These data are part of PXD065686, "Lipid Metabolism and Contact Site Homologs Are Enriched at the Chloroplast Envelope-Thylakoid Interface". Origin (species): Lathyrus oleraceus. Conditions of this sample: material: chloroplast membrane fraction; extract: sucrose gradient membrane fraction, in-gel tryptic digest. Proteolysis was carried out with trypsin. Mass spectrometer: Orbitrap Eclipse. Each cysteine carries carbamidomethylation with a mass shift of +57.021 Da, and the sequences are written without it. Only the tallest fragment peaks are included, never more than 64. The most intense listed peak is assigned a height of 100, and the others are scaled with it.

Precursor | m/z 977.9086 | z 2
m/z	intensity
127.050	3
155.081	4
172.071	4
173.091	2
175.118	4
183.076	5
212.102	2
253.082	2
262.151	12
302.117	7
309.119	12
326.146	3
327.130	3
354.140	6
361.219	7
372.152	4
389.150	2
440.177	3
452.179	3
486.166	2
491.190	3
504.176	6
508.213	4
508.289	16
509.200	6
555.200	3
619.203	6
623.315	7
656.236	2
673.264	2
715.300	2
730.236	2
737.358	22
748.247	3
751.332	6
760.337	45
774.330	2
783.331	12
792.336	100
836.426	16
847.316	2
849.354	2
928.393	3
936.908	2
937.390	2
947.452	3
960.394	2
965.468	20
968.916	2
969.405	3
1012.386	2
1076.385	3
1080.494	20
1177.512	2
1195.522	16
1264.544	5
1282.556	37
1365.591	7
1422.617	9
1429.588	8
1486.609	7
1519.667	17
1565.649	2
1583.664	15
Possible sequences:
#1 EAGNPGM[+15.9949]SDDEVNDFVSR (0.99)
Modified residues: oxidation on M7 | Formula: C78H119N23O34S | Mass error: +0.8 ppm | Intensity explained: 88% | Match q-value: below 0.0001 | Source protein: D-glycerate 3-kinase, chloroplastic (KIW84_058247, A0A9D4X5U6) | Neutral mass: 1953.803 Da | Residues whose order the peaks leave open: E1-G3
Ions assigned: 792.336 [y14++] | 760.337 [y14-CH4SO++] | 1282.556 [y11] | 737.358 [y6] | 965.468 [y8] | 1080.494 [y9] | 1519.667 [y14-CH4SO] | 508.289 [y4] | 1195.522 [y10] | 836.426 [y7] | 1583.664 [y14] | 783.331 [y14-H2O++] | 262.151 [y2] | 1422.617 [y13-CH4SO] | 1429.588 [y12] | 302.117 [int(PGM[+15.9949])] | 1365.591 [y12-CH4SO] | 361.219 [y3] | 1486.609 [y13] | 623.315 [y5] | 509.200 [b6-NH3] | 354.140 [b4-H2O] | 504.176 [int(PGM[+15.9949]SD)] | 619.203 [int(PGM[+15.9949]SDD)] | 183.076 [b2-H2O] | 1264.544 [y11-H2O] | 372.152 [b4] | 172.071 [int(GN)] | 175.118 [y1] | 508.213 [b6-H2O] | 155.081 [int(PG)] | 452.179 [b5-NH3] | 326.146 [int(GNPG)] | 947.452 [y8-H2O] | 389.150 [int(PGM[+15.9949]S)] | 173.091 [a2] | 656.236 [b7-NH3] | 673.264 [b7] | 1177.512 [y10-H2O] | 715.300 [y12++] | 1565.649 [y14-H2O] | 212.102 [int(NP)] | 849.354 [y15++]